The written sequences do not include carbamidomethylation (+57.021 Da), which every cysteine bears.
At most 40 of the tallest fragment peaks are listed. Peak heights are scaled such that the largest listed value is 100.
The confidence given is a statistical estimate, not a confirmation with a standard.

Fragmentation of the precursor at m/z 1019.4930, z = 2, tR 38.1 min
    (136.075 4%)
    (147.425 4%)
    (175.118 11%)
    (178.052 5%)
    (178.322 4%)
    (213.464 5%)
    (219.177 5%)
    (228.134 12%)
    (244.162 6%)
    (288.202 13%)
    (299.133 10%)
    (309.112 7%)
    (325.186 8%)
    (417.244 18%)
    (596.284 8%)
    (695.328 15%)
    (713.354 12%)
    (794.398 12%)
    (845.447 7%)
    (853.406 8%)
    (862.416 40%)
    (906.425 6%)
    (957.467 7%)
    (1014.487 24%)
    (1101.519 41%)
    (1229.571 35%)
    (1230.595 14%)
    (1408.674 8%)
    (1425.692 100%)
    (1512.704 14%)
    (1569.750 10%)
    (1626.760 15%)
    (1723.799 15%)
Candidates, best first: {"INSPGGSPVQSGYVYDEIR": "very high"}
Formula: C89H136N24O31
Theoretical neutral mass: 2036.9803 Da
Precursor mass error: -4.4 ppm
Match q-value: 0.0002
Precursor neutral mass: 2036.971 Da
Order not shown by the fragments: I1-N2, G6-S7, P8-V9, Y15-D16
Fragment matches:
imm. Y	136.075
y1+	175.118
b2+	228.134
y2+	288.202
internal NSP	299.133
internal PVQ	325.186
y3+	417.244
y5+	695.328
y12++	713.354
y6+	794.398
y16-H2O++	853.406
y16++	862.416
y7+	957.467
y8+	1014.487
y9+	1101.519
y10+	1229.571
y12-NH3+	1408.674
y12+	1425.692
y14+	1569.750
y15+	1626.760

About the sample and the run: The digestion used trypsin. Precursors were fragmented using HCD; instrument: LTQ Orbitrap Elite.